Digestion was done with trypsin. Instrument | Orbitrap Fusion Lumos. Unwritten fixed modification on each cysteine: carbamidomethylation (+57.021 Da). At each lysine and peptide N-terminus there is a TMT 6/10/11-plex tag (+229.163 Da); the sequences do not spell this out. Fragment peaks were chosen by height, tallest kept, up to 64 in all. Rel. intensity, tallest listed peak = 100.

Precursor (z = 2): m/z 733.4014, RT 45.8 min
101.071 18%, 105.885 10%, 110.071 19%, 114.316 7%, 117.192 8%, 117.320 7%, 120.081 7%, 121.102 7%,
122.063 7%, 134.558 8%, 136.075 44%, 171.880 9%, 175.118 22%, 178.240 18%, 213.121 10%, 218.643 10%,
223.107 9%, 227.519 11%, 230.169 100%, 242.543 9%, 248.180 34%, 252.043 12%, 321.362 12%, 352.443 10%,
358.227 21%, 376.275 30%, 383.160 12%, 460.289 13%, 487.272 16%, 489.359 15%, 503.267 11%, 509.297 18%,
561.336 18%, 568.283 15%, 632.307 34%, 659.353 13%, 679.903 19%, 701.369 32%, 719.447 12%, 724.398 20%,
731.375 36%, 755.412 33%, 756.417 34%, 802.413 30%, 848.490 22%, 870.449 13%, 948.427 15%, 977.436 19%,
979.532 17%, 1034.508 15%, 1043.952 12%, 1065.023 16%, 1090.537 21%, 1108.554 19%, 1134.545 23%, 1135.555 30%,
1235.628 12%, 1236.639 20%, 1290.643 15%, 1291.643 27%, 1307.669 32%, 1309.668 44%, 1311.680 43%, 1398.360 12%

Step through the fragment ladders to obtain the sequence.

A precursor at m/z 733.4014 with charge 2+ means a neutral mass of 1464.788 Da.

y series, C-terminal residue first, counted from water plus a proton (19.018):
y1 376.275: +357.257 = K(+229.16)
y2 489.359: +113.084 = L/I
y4 719.447: +230.088 = a gap (could be E + T, in either order)
y5 848.490: +129.043 = E
y6 979.532: +131.042 = M
Spacing between the final y ion and MH+: 486.26 = a gap (could be A + W, or C(+57.02) + P, or E + Q, after taking off the terminal +229.16, in either order)

b ions read from the N-terminal end; the starting point is a proton (1.007):
b1 358.227: +357.220 = Q with the terminal +229.16
b2 487.272: +129.045 = E
b? 977.436: +490.164 = an unassigned stretch
b? 1090.537: +113.101 = L/I
Difference between MH+ less water and the last b ion: 357.25 = K(+229.16)

Combined: QEME<230.088>LK. These steps give only the mass of each gap. Leu and Ile weigh the same, so both are written L.

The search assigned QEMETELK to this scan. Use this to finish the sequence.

Gap 230.088 -> TE (230.090)
Calculated mass 1464.790 Da; observed 1464.788 Da.

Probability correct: 0.99
Fragment matches: 101.071 is Imm-Q | 230.169 is cleaved tag | 358.227 is b_1 | 376.275 is y_1 | 487.272 is b_2 | 489.359 is y_2 | 719.447 is y_4 | 724.398 is precursor-H2O++ | 848.490 is y_5 | 977.436 is b_6 | 979.532 is y_6 | 1090.537 is b_7